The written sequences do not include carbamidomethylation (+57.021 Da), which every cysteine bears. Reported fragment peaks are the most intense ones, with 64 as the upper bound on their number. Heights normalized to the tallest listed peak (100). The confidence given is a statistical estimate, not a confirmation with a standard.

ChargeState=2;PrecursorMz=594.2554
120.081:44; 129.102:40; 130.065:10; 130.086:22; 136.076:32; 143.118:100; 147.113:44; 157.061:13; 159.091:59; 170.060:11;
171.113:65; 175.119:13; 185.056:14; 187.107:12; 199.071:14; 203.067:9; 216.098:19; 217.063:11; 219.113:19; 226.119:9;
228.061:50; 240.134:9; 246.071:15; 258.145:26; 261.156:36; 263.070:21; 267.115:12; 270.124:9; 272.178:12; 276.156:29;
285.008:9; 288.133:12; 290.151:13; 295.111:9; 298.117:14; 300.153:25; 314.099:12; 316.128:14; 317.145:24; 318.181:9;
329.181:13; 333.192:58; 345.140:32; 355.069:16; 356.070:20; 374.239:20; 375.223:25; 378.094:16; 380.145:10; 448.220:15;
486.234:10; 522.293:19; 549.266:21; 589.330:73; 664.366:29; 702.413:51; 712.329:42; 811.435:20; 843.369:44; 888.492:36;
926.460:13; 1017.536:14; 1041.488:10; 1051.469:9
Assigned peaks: {"y1-H2O": 129.102, "y1-NH3": 130.086, "imm(Y)": 136.076, "y1": 147.113, "imm(W)": 159.091, "b2-H2O": 228.061, "b2": 246.071, "a3": 317.145, "y2": 333.192, "b3": 345.140, "internal YTD": 380.145, "y3": 448.220, "y4": 549.266, "y5": 712.329, "y6": 843.369}
Top candidate: [Carbamyl]-SDVMYTDWK
Confidence: 85%
Molecular formula: C52H74N12O18S; Precursor error: -0.2 ppm; Cleavages seen: 7 of 8; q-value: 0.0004; Species: Homo sapiens

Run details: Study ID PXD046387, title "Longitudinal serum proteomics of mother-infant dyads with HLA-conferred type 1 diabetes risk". The origin of the sample is Homo sapiens. Sample details: material: serum; clinical group: HLA-conferred type 1 diabetes risk; time: time of delivery. Digest: trypsin. Instrument used: Q Exactive HF. Fragmentation used: HCD.